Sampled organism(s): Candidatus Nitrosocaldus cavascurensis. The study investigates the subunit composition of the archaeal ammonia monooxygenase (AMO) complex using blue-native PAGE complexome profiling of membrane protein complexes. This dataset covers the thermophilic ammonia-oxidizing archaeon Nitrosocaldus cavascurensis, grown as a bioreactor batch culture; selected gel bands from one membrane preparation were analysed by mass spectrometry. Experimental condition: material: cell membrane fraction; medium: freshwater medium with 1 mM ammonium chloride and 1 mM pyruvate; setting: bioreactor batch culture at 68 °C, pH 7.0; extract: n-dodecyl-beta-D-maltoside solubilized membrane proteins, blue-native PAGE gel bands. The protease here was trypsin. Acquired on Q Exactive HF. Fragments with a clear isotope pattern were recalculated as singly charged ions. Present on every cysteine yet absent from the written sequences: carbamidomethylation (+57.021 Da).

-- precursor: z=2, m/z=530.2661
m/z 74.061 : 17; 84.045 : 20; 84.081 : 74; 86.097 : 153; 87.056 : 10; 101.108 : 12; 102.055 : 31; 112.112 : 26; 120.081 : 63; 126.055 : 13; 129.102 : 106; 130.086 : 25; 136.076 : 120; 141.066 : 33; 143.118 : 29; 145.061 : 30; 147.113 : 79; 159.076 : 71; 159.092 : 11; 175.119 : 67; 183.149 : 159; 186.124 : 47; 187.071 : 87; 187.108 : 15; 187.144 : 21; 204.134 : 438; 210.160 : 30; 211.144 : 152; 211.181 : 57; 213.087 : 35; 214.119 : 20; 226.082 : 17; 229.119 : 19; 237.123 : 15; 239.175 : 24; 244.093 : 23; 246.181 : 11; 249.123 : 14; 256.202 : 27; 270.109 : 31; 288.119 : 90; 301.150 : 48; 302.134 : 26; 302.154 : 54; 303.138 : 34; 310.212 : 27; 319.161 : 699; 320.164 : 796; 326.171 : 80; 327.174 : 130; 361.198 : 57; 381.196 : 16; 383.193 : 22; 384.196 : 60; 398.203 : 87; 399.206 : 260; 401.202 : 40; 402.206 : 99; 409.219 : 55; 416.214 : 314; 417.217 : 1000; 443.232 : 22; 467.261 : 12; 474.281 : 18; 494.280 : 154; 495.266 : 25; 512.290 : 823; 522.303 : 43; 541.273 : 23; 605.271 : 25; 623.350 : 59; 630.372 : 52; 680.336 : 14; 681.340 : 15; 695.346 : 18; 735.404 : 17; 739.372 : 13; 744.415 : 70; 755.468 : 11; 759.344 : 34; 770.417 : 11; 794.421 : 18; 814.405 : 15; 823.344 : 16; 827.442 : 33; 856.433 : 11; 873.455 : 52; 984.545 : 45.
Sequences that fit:
* GEENVGIWR: 90%
Mods: none
Chemical formula: C46H70N14O15
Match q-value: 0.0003
Protein's organism: Candidatus Nitrosocaldus
Fragment ions:
y1 +R 175.119
y2 +W 361.198
y3 +I 474.281
y5 +VG 630.372
y6 +N 744.415
y7 +E 873.455
b2 +GE 187.071
y7-NH3 856.433
a2 159.076
a3 288.119
imm. E-H2O 84.045
imm. L/I 86.097
imm. N 87.056
imm. E 102.055
imm. W 159.092